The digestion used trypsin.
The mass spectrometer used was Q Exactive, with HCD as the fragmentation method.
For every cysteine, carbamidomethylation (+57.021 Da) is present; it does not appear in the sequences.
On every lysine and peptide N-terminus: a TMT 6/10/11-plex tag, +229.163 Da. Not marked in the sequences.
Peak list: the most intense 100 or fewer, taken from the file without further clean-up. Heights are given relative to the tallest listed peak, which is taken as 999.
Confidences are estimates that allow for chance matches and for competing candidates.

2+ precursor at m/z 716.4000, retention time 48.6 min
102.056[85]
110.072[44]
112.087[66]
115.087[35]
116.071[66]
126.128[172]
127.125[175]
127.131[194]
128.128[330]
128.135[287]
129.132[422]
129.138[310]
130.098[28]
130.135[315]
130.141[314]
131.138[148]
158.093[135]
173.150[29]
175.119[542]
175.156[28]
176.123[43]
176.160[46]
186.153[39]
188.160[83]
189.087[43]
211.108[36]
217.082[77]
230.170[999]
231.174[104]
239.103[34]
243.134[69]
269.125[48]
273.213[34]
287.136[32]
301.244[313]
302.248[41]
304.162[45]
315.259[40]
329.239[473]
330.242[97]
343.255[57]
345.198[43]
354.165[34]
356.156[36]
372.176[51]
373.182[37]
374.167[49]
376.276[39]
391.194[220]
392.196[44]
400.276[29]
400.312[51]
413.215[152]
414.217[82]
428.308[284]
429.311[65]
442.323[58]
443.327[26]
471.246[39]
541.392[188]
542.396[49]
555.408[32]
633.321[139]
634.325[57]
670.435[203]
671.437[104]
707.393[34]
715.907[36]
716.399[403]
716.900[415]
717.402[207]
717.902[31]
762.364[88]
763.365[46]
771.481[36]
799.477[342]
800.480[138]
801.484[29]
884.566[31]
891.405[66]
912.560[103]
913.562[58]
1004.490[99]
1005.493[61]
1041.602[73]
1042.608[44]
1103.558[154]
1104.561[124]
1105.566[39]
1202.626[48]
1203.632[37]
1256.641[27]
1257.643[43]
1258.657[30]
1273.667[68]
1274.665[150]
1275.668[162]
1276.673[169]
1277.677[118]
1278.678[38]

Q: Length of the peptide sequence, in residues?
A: 10 amino acid residues.

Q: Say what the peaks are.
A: y1 (175.12); y2 (304.16); y3 (391.19); y5 (633.32); y6 (762.36); y7 (891.41); y8 (1004.49); y9 (1103.56); b1 (329.24); b2 (428.31); b3 (541.39); b4 (670.44); b5 (799.48); b6 (912.56); b7 (1041.60); y1-NH3 (158.09); y2-NH3 (287.14); y3-H2O (373.18); y3-NH3 (374.17); a1 (301.24); a2 (400.31); a5 (771.48); a6 (884.57); precursor-H2O^2+ (707.39); precursor^2+ (716.40); int(ES-CO) (189.09); int(ES) (217.08); int(LE) (243.13); int(LEE-H2O) (354.17); int(LEE) (372.18); int(VLEE) (471.25); immonium E (102.06); immonium R-NH3 (112.09); intact tag (230.17); reporter (126.13); reporter (127.13); reporter (127.13); reporter (128.13); reporter (128.14); reporter (129.13); reporter (129.14); reporter (130.14); reporter (130.14); reporter (131.14); y1 isotope (176.12); intact tag isotope (231.17); a1 isotope (302.25); b1 isotope (330.24); y3 isotope (392.20); b2 isotope (429.31); b3 isotope (542.40); y5 isotope (634.33); b4 isotope (671.44); precursor^2+ isotope (716.90); precursor^2+ 2nd isotope (717.40); precursor^2+ 3rd isotope (717.90); y6 isotope (763.37); b5 isotope (800.48); b5 2nd isotope (801.48); b6 isotope (913.56); y8 isotope (1005.49); b7 isotope (1042.61); y9 isotope (1104.56); y9 2nd isotope (1105.57)

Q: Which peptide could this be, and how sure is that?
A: {"VVLEELESER": "confident, 99%"}

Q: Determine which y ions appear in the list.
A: y1, y2, y3, y5, y6, y7, y8 and y9.

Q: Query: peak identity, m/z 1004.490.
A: The ion y8 gives the peak at m/z 1004.490; it corresponds to the last 8 residues (LEELESER), charge 1+.

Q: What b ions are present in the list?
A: b1, b2, b3, b4, b5, b6 and b7.